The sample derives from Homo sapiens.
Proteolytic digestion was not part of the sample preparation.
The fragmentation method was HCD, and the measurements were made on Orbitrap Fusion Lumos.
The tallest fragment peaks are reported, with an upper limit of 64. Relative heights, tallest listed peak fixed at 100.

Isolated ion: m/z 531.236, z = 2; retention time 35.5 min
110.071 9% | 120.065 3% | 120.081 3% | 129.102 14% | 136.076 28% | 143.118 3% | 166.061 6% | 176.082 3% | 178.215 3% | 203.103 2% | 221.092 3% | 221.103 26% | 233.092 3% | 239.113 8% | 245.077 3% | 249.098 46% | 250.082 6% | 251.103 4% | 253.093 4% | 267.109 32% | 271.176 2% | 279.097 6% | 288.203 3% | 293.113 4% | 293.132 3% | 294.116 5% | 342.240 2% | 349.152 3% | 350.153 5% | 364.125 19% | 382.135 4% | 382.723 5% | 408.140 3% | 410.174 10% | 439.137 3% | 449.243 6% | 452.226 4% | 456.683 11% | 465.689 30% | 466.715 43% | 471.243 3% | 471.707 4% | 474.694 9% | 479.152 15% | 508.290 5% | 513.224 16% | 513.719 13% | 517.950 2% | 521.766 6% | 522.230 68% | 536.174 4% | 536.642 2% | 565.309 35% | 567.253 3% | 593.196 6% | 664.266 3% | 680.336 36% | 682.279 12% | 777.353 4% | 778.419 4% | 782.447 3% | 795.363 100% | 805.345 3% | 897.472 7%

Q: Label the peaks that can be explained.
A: [(288.203, "y(2)"), (508.290, "y(4)"), (565.309, "y(5)"), (680.336, "y(6)"), (795.363, "y(7)"), (466.715, "y(8)(2+)"), (267.109, "b(2)"), (382.135, "b(3)"), (465.689, "b(8)(2+)"), (271.176, "y(2)-17"), (777.353, "y(7)-18"), (249.098, "b(2)-18"), (364.125, "b(3)-18"), (479.152, "b(4)-18"), (536.174, "b(5)-18"), (593.196, "b(6)-18"), (456.683, "b(8)-18(2+)"), (239.113, "a(2)"), (522.230, "parent-18(2+)"), (221.092, "internal GY"), (253.093, "internal HD"), (110.071, "H immonium"), (136.076, "Y immonium")]

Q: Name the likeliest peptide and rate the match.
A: EHDDGGYRI (secure, 99%)

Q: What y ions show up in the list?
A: y2, y4, y5, y6, y7 and y8.

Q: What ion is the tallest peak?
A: m/z 795.363, ion y(7), the last 7 residues (DDGGYRI), charge 1+.

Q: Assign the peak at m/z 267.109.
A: m/z 267.109 is due to b(2), that is, the first 2 residues (EH), charge 1+.

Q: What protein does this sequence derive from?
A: tRNA:m(4)X modification enzyme TRM13 homolog (TRMT13, Q9NUP7), residues 399 to 407.